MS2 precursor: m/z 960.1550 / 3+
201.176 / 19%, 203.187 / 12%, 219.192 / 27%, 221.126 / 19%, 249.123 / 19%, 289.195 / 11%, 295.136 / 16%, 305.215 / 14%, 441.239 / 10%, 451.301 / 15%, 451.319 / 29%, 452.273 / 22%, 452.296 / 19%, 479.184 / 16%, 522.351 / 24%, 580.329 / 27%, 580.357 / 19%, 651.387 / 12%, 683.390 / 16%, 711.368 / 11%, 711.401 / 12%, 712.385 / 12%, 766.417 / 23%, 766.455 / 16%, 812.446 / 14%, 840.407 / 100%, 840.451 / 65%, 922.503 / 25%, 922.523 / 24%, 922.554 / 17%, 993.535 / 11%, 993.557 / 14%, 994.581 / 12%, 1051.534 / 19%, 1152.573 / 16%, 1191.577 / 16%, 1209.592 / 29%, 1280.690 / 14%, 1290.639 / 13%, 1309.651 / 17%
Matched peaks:
221.126 → int. TF-28
249.123 → int. TF
451.319 → y1
452.273 → b1
522.351 → y2
580.329 → b2
651.387 → y3
683.390 → a3
711.368 → b3
766.417 → y4
840.407 → b4
922.523 → y6
993.557 → y7
1051.534 → b6
1152.573 → b7
1191.577 → b8-18
1209.592 → b8
1290.639 → b9-18
Call: [+304.2054]-FQMEPNTGVTFDDVAGVDEAK[+304.2054] [99%]
Modifications: an iTRAQ 8-plex tag on the N-terminus and an iTRAQ 8-plex tag on K21
Formula: C112[13C]14H196N30[15N]2O42S
Share of listed intensity explained: 52%
Precursor neutral mass: 2877.443 Da
Residues the ladder does not order: P5-N6, V9-V14, G16-V17

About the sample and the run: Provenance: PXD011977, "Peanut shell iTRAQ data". The biological source of the sample is Arachis hypogaea. Sample conditions: run type: fraction series; material: shell; extract: high-pH reversed-phase peptide fraction; itraq channels: mixed treatment conditions. Digestion protease: trypsin. The experiment used TripleTOF 5600 as its mass spectrometer.